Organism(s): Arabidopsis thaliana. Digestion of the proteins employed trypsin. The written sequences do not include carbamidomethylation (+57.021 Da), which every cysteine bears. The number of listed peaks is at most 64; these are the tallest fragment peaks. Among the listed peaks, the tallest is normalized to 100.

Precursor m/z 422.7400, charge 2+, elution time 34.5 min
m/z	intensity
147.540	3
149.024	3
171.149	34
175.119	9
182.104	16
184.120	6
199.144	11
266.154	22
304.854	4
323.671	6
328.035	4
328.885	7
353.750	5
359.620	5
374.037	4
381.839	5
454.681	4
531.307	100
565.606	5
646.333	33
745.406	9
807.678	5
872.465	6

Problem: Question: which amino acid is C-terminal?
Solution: It is arginine (R).

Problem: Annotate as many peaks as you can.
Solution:
a2 171.149
y1 175.119
b2 199.144
y4²⁺ 266.154
y5²⁺ 323.671
y4 531.307
y5 646.333
y6 745.406

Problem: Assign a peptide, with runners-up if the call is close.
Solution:
- VVDPMKR (95%)

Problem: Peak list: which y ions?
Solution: y1, y4, y5 and y6.